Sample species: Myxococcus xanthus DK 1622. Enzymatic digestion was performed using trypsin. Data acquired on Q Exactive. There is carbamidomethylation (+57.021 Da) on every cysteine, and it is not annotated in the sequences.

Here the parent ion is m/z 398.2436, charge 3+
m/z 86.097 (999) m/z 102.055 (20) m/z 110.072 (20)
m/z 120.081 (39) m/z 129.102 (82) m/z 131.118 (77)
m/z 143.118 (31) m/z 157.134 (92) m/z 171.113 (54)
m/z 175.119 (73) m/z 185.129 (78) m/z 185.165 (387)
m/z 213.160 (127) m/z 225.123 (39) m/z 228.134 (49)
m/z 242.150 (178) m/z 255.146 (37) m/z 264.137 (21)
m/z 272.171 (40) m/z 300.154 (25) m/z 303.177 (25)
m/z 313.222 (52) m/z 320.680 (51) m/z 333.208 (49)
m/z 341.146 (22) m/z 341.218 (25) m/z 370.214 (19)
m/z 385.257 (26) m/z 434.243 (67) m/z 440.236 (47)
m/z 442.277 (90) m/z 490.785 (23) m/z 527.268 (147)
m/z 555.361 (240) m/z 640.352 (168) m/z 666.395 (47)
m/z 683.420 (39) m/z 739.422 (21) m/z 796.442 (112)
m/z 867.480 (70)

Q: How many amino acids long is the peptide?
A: Number of residues: 11.

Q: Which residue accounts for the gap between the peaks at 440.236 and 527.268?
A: Spacing 87.032 -> serine (S), residue mass 87.032.

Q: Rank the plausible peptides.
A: LVLAGVLSHQR
Estimated confidence: 0.99
Runners-up: none

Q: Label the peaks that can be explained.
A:
86.097 → imm L/I
110.072 → imm H
157.134 → internal-LA-CO
175.119 → y1+
185.129 → internal-LA
185.165 → a2+
213.160 → b2+
228.134 → internal-AGV
242.150 → internal-LAG
264.137 → y4++
303.177 → y2+
320.680 → y5++
341.218 → internal-VLAG
370.214 → y6++
434.243 → y8++
440.236 → y3+
490.785 → y9++
527.268 → y4+
640.352 → y5+
739.422 → y6+
796.442 → y7+
867.480 → y8+

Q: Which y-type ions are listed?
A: y1, y2, y3, y4, y5, y6, y7, y8 and y9.

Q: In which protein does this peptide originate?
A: Ribosomal protein L11 methyltransferase (prmA, Q1DD74), residues 248 to 258.

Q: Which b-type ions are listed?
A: b2.